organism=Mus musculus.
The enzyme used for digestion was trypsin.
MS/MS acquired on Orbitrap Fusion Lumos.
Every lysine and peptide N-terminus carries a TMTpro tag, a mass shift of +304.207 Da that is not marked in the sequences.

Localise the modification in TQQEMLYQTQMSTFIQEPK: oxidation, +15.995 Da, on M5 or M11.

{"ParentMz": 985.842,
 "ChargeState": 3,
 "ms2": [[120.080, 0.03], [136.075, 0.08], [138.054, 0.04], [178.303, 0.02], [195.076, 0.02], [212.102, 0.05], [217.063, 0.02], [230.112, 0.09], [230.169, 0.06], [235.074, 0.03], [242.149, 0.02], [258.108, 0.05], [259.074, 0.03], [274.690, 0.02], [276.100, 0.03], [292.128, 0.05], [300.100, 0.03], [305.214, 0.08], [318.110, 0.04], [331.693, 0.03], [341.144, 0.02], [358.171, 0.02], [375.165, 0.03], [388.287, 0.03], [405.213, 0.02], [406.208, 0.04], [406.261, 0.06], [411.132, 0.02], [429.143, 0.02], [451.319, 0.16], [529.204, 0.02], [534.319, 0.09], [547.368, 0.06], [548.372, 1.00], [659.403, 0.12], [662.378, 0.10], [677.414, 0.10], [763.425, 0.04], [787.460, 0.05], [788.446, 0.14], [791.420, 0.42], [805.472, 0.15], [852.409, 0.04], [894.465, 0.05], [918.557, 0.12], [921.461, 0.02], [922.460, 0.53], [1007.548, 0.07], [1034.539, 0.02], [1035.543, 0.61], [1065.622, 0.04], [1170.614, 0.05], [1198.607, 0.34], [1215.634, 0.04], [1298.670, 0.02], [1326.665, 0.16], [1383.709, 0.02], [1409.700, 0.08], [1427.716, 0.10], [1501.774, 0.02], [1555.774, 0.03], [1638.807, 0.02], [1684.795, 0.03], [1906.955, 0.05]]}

Position of the modification: M11. Written out: TQQEMLYQTQM[+15.9949]STFIQEPK. The site that agrees with b5 at 922.460, b6 at 1035.543 and b7 at 1198.607 is M11 and not M5.

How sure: almost certain, 99%
Fragment assignments: F immonium at 120.080, Y immonium at 136.075, internal QT-H2O at 212.102, internal M[+15.9949]S-H2O at 217.063, internal QT at 230.112, internal M[+15.9949]S at 235.074, internal IQ at 242.149, internal QE at 258.108, y2^2+ at 274.690, internal QM[+15.9949] at 276.100, internal YQ at 292.128, intact tag at 305.214, internal QTQ at 358.171, internal LYQ at 405.213, b1 at 406.261, y1 at 451.319, b2 at 534.319, y2 at 548.372, y3-H2O at 659.403, b3 at 662.378, y3 at 677.414, a4 at 763.425, y4-H2O at 787.460, y4-NH3 at 788.446, b4 at 791.420, y4 at 805.472, a5 at 894.465, y5 at 918.557, b5 at 922.460, a6 at 1007.548, b6 at 1035.543, y6 at 1065.622, a7 at 1170.614, b7 at 1198.607, a8 at 1298.670, b8 at 1326.665, y9-NH3 at 1383.709, b9-H2O at 1409.700, b9 at 1427.716, b10 at 1555.774, b11-CH4SO at 1638.807, b11-H2O at 1684.795